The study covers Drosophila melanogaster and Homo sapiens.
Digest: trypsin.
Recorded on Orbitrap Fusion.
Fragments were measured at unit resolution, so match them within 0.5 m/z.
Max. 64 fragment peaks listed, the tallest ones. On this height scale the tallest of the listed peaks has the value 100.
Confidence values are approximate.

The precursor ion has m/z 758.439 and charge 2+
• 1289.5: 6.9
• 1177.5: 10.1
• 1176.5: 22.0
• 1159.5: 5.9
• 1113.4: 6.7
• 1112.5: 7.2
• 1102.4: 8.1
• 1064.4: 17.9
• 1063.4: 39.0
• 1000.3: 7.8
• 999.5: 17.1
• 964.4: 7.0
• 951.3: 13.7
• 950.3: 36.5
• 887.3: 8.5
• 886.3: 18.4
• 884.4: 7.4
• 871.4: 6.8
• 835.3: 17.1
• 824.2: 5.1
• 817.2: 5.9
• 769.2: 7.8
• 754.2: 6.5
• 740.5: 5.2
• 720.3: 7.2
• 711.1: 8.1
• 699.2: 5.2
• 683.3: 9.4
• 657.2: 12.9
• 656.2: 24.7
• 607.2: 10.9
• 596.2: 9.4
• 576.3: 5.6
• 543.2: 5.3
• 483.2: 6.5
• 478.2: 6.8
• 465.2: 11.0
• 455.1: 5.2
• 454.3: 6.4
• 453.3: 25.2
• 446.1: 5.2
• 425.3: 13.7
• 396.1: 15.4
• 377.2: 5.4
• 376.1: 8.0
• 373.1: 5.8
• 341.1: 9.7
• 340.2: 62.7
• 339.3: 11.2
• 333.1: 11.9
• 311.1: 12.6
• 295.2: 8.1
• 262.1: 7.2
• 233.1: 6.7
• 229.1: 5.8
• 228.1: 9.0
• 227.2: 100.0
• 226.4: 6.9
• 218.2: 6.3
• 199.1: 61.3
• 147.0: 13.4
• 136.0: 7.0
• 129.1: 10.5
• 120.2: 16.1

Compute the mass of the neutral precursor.
Subtract 1.00728 from the m/z and multiply the result by 2: 1514.863 Da.

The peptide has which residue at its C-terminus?
The residue is lysine (K).

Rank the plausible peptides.
LLLLIDDIEM[Oxidation]IAK
Probability correct: 0.99

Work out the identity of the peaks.
y1 at 147.0; y2 at 218.2; y4 at 478.2; y5 at 607.2; y6 at 720.3; y7 at 835.3; y8 at 950.3; y9 at 1063.4; y10 at 1176.5; y11 at 1289.5; b2 at 227.2; b3 at 340.2; b4 at 453.3; y10-NH3 at 1159.5; a2 at 199.1; a4 at 425.3; b4 isotope at 454.3; y8 isotope at 951.3; y9 isotope at 1064.4; y10 isotope at 1177.5